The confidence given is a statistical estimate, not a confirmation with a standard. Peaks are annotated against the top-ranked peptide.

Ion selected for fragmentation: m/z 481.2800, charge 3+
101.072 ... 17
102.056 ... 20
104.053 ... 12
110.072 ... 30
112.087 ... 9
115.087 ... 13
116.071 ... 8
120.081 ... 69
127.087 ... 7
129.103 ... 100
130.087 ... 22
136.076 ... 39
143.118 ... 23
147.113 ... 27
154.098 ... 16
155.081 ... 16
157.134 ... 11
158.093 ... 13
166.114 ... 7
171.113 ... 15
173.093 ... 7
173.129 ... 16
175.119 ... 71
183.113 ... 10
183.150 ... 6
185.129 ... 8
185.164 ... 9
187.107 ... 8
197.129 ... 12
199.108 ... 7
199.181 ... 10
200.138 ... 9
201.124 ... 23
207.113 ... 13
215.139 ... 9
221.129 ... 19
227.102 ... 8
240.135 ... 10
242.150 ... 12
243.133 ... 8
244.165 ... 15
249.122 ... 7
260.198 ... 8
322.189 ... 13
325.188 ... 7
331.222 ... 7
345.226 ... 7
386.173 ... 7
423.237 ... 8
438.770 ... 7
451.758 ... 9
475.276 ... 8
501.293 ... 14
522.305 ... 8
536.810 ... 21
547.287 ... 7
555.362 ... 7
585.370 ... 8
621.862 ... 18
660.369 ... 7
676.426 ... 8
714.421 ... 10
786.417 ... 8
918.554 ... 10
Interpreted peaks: a1 (101.072); immonium E (102.056); immonium R-NH3 (112.087); y1-NH3 (158.093); y2++ (166.114); y1 (175.119); int. AGL (242.150); y2 (331.222); b5-H2O (423.237); y7++ (451.758); precursor-H2O+++ (475.276); y8++ (501.293); b6-H2O (522.305); y9++ (536.810); y11++ (621.862); y6-NH3 (786.417)
Suggested sequence: QAGLAVVLETERR
Chance of being right: 0.90
Also possible: none in contention
PTMs: none; Chemical formula: C61H108N20O20; Calculated monoisotopic mass: 1440.8049 Da; Error: +9.2 ppm; Matched intensity: 26%; Bond coverage: 6 of 12; Source protein: Zinc finger protein 318 (ZNF318, Q5VUA4); Organism: Homo sapiens; Precursor neutral mass: 1440.818 Da

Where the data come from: The analysed material came from Homo sapiens. Conditions of this sample: material: peripheral blood mononuclear cells; treatment: inflammatory stimulation plus dexamethasone; extract: nuclear proteins; method: Q Exactive LC-MS/MS. Digested with trypsin. The fragments were produced by HCD.